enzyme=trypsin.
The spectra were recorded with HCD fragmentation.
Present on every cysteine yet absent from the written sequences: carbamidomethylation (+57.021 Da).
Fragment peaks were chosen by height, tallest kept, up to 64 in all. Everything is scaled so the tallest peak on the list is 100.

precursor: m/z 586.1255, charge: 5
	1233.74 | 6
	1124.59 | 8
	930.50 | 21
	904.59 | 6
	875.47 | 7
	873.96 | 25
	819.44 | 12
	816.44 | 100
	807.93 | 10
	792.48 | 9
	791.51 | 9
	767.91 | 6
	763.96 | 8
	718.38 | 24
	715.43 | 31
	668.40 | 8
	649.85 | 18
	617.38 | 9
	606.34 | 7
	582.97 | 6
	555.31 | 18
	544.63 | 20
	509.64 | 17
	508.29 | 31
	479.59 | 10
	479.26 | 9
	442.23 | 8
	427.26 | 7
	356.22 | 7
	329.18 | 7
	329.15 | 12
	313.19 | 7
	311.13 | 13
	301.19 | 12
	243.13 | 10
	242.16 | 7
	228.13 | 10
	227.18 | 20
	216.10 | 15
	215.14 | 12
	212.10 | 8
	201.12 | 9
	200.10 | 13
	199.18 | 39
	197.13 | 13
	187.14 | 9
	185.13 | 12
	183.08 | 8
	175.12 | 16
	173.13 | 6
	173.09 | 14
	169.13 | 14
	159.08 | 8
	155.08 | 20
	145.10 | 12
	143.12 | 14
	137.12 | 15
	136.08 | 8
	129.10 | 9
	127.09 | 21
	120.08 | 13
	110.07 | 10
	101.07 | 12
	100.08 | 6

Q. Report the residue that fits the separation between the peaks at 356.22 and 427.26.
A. With a residue mass of 71.04, alanine (A) matches the gap of 71.04.

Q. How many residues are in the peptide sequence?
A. A total of 27 residues.

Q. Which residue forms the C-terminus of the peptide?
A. Arginine, i.e. R.

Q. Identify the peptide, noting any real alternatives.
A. LLEAQIATGGIIDPVHSHRVPVDVAYR [high]

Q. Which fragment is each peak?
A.
175.12 → y1
508.29 → y4
819.44 → y7
606.34 → y10++
649.85 → y11++
718.38 → y12++
479.26 → y12+++
767.91 → y13++
816.44 → y14++
544.63 → y14+++
873.96 → y15++
582.97 → y15+++
930.50 → y16++
227.18 → b2
356.22 → b3
427.26 → b4
555.31 → b5
668.40 → b6
807.93 → y14-NH3++
199.18 → a2
145.10 → int AT-CO
155.08 → int AT-H2O
159.08 → int TG
169.13 → int PV-CO
173.09 → int AT
185.13 → int IA
197.13 → int PV
200.10 → int AQ
215.14 → int LE-CO
216.10 → int TGG
228.13 → int GGI
243.13 → int LE
311.13 → int EAQ-H2O
329.15 → int EAQ
329.18 → int TGGI
442.23 → int LEAQ
101.07 → Q immonium
110.07 → H immonium
136.08 → Y immonium
479.59 → y12+++ 13C

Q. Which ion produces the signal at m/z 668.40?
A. Ion b6 is the peak at m/z 668.40: the first 6 residues (LLEAQI), charge 1+.

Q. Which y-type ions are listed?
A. y1, y4, y7, y10, y11, y12, y13, y14, y15 and y16.

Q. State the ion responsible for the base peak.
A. You are looking at y14++ at m/z 816.44, which corresponds to the last 14 residues (PVHSHRVPVDVAYR), charge 2+.

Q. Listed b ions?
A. b2, b3, b4, b5 and b6.